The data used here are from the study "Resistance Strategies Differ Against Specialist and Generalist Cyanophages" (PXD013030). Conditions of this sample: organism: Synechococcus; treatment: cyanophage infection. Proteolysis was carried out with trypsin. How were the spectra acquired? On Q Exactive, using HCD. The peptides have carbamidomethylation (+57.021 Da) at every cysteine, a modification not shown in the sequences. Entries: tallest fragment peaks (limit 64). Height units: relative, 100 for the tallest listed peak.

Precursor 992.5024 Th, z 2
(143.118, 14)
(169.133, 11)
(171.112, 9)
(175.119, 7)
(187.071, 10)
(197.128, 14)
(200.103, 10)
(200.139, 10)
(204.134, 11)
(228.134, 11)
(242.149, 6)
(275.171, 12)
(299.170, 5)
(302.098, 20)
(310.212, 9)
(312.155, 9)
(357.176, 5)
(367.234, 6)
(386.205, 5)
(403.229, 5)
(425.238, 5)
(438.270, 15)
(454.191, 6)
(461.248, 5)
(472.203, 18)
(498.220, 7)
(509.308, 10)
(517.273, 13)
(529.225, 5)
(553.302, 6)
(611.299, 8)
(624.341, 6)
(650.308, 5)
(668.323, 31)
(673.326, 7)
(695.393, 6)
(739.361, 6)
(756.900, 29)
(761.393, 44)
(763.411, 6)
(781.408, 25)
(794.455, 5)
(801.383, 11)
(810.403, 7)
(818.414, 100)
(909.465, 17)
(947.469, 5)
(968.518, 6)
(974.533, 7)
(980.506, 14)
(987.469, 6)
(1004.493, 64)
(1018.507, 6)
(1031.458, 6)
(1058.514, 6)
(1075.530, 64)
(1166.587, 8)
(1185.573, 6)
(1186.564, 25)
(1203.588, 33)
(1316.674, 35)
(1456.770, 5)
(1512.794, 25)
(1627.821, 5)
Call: no reliable match
Neutral mass: 1982.990 Da